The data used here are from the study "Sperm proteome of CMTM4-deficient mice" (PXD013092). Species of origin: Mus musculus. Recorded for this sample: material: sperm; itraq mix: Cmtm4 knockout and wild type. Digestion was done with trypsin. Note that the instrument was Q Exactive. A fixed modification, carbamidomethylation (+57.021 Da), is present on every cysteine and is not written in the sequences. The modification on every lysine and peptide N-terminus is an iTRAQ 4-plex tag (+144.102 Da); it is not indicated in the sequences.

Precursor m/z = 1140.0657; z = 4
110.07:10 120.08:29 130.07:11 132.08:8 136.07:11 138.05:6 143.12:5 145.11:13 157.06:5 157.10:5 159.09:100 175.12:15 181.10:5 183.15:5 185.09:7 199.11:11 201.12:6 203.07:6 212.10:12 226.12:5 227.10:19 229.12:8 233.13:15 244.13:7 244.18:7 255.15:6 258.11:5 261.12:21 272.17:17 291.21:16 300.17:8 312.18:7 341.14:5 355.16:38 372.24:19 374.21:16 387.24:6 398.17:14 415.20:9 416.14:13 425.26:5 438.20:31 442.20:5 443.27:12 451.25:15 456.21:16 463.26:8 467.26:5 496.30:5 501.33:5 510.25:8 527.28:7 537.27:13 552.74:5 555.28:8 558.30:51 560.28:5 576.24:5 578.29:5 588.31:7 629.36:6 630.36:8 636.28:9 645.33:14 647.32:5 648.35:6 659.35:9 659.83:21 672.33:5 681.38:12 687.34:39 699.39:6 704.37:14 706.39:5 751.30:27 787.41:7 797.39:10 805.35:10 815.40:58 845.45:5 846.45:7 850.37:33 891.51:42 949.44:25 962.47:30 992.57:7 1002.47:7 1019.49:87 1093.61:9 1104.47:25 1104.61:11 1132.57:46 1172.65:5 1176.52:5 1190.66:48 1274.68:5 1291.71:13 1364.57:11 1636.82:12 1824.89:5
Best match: VQADEQFGIWLDSSSPEQTVPYLWSEETPTTPIGQAIHR
Probability correct: 0.99
Modifications: only the fixed ones
Elemental formula: C202[13C]3H306N51[15N]O66
Calculated monoisotopic mass: 4556.2258 Da
Explained intensity: 67%
Neutral mass: 4556.234 Da
Stretches of unproven order: W10-W24, S25-E27, P32-I33, G34-Q35
Labelled peaks: 110.07 [immonium H], 120.08 [immonium F], 136.07 [immonium Y], 145.11 [cleaved tag], 157.10 [internal SP-CO], 159.09 [immonium W], 175.12 [y1], 181.10 [internal TP-H2O], 185.09 [internal SP], 199.11 [internal TP], 201.12 [internal TV], 203.07 [internal DS], 227.10 [internal PE], 229.12 [internal LD], 233.13 [internal PY-CO], 244.18 [b1], 258.11 [internal EQ], 261.12 [internal PY], 272.17 [internal IW-CO], 300.17 [internal IW], 312.18 [y2], 355.16 [internal PEQ], 372.24 [b2], 374.21 [internal PYL], 415.20 [internal WLD], 425.26 [y3], 442.20 [internal SPEQ], 443.27 [b3], 456.21 [internal PEQT], 467.26 [internal PIGQA], 496.30 [y4], 555.28 [internal PEQTV], 558.30 [b4], 560.28 [internal PYLW], 647.32 [internal PYLWS], 659.35 [a5], 681.38 [y6], 687.34 [b5], 787.41 [a6], 797.39 [b6-H2O], 815.40 [b6], 891.51 [y8], 962.47 [b7], 992.57 [y9], 1002.47 [b8-NH3], 1019.49 [b8], 1093.61 [y10], 1132.57 [b9], 1172.65 [y11-H2O], 1190.66 [y11], 1274.68 [y12-NH3], 1291.71 [y12], 1636.82 [y15]